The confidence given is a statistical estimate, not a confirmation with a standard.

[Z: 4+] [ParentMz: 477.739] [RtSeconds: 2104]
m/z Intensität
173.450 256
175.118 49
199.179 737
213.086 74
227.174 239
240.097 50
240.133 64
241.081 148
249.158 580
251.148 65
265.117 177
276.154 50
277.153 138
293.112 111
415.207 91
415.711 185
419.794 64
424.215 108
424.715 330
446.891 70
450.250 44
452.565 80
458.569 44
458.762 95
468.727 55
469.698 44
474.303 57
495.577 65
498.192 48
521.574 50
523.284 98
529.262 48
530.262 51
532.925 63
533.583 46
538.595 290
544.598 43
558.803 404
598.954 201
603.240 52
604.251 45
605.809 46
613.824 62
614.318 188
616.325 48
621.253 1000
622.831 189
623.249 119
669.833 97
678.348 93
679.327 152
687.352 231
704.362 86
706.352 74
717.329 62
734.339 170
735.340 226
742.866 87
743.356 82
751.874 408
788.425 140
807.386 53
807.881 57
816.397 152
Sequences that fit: {"LYEEEQAEKGEQAQKK": "99%"}
Modified residues: none
Theoretical neutral mass: 1906.9272 Da
Share of listed intensity explained: 37%
Backbone bonds with an ion: 10 of 15
Species: Enterocloster hominis
Residues the ladder does not order: G10-Q12, A13-K16
Peak annotations: 249.158 = a2; 277.153 = b2; 450.250 = y8-NH3^2+; 458.569 = y12^3+; 458.762 = y8^2+; 474.303 = y4; 523.284 = y9^2+; 544.598 = y14^3+; 558.803 = y10^2+; 598.954 = y15^3+; 613.824 = y11-H2O^2+; 614.318 = y11-NH3^2+; 622.831 = y11^2+; 678.348 = y12-H2O^2+; 687.352 = y12^2+; 742.866 = y13-H2O^2+; 743.356 = y13-NH3^2+; 751.874 = y13^2+; 788.425 = y7; 807.386 = y14-H2O^2+; 807.881 = y14-NH3^2+; 816.397 = y14^2+

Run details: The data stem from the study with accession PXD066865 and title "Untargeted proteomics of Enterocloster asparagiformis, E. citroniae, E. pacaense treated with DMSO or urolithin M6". Experimental condition: material: cell lysate; treatment: vehicle (DMSO); time: 4 h. Digestion enzyme: trypsin. Run on Orbitrap Fusion.